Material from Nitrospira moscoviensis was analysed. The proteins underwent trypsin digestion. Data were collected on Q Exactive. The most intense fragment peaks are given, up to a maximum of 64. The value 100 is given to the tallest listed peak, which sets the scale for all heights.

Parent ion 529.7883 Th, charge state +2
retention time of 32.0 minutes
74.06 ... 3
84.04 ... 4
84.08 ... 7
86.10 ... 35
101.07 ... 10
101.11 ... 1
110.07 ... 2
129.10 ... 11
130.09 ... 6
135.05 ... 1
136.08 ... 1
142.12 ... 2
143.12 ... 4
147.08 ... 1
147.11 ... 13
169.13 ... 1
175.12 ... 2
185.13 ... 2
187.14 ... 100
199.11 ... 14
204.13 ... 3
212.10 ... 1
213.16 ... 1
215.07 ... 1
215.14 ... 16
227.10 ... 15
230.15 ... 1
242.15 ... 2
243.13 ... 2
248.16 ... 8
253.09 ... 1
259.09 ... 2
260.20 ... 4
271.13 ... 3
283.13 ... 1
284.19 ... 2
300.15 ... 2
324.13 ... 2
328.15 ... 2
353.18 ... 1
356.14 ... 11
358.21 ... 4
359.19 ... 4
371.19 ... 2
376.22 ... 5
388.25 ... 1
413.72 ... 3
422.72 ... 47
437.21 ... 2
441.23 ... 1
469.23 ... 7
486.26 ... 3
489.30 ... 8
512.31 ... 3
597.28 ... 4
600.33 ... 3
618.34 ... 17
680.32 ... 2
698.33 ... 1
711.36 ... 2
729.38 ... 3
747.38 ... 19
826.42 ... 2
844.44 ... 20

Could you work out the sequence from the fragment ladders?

The precursor's neutral mass is 1057.562 Da, given m/z 529.7883 and charge 2+.

y ladder as read from the C-terminus, with water plus a proton (19.018) as the base:
y1 147.11: +128.09 = K
y2 248.16: +101.05 = T
y3 376.22: +128.06 = Q
y4 489.30: +113.08 = L/I
y5 618.34: +129.04 = E
y6 747.38: +129.04 = E
y7 844.44: +97.06 = P
End of the y ladder to MH+: 214.13 = possibly L/I + T (order not shown)

In the b series, reading runs from the N-terminus and begins at a proton (1.007):
b2 215.14: +214.13 = possibly L/I + T (order not shown)
b4 441.23: +226.09 = possibly E + P (order not shown)

What the steps support is {214.13}PEELQTK; they leave the rest open. I and L are not distinguished.

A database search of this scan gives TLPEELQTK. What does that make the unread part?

TL accounts for the 214.13 gap (calc. 214.132).
Peptide mass: 1057.566 Da (calculated).

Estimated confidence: 99%
Interpreted peaks: 187.14 a2; 422.72 y7^2; 86.10 imm L/I; 844.44 y7; 747.38 y6; 618.34 y5; 215.14 b2; 227.10 int(PE); 199.11 int(PE-CO); 147.11 y1; 356.14 int(PEE); 129.10 y1-H2O; 101.07 imm Q; 489.30 y4; 248.16 y2; 469.23 int(LPEE); 84.08 imm K-NH3; 130.09 y1-NH3; 376.22 y3; 359.19 y3-NH3; 84.04 imm E-H2O; 597.28 int(PEELQ); 358.21 y3-H2O; 729.38 y6-H2O; 74.06 a1; 413.72 y7-H2O^2; 600.33 y5-H2O; 242.15 int(LQ); 371.19 int(ELQ); 243.13 int(EL); 826.42 y7-H2O; 284.19 a3; 259.09 int(EE); 698.33 int(PEELQT); 101.11 imm K; 441.23 b4; 230.15 y2-H2O; 353.18 int(ELQ-H2O)